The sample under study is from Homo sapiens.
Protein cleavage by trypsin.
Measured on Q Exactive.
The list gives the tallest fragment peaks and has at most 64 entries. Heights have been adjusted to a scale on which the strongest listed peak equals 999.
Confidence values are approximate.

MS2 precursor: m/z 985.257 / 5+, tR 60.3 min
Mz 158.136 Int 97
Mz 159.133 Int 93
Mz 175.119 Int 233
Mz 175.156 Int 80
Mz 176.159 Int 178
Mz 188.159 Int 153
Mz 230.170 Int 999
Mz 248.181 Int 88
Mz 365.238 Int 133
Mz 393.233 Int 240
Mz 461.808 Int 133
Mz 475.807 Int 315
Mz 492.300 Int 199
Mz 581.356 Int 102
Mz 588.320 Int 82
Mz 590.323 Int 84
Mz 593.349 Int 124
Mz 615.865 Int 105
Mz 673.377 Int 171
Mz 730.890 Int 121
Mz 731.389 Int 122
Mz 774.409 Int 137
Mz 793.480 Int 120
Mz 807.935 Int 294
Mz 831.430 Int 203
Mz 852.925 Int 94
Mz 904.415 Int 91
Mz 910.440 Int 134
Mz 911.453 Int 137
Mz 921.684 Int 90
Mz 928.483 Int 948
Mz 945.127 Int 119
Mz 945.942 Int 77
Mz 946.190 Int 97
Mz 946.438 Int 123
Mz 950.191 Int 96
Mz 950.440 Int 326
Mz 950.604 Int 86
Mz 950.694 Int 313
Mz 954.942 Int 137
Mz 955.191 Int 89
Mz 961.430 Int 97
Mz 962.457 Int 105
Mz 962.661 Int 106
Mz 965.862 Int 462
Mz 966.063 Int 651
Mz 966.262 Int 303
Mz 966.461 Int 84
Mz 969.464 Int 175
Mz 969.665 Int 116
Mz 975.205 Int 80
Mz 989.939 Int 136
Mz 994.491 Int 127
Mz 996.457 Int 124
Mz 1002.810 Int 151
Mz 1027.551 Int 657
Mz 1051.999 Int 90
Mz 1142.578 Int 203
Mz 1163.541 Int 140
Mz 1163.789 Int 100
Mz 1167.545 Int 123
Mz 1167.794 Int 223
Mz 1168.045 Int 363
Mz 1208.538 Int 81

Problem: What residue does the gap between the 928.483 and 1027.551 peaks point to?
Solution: They sit 99.068 apart, and that matches valine (V) (residue mass 99.068).

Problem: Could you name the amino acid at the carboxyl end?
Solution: Arginine [R].

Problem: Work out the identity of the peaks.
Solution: 230.17 (cleaved tag) | 928.48 (y10) | 1027.55 (y11) | 475.81 (b4++) | 807.94 (y14++) | 393.23 (b1) | 175.12 (y1) | 1142.58 (y12) | 831.43 (y9) | 492.30 (b2) | 673.38 (b8-H3PO4++) | 911.45 (y10-NH3) | 774.41 (y8) | 910.44 (b12-H3PO4++) | 365.24 (a1) | 994.49 (y17++) | 593.35 (b3) | 996.46 (b14-H3PO4++) | 731.39 (b9-H3PO4++ isotope) | 730.89 (b9-H3PO4++) | 945.13 (y22+++) | 615.87 (b7-H3PO4++) | 581.36 (b6++) | 852.93 (b11-H3PO4++) | 1052.00 (y18++) | 950.60 (b4) | 590.32 (y6) | 588.32 (internal DK(+229.16)D)

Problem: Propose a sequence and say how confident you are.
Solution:
#1 (+229.16)-YVTK(+229.16)PNS(+79.97)DDEDDGDEK(+229.16)EDDEEDK(+229.16)DDVPGPSTGGSLR [confident]

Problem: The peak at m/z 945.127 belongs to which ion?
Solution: The peak at m/z 945.127 is y22+++: the last 22 residues (EKEDDEEDKDDVPGPSTGGSLR), charge 3+.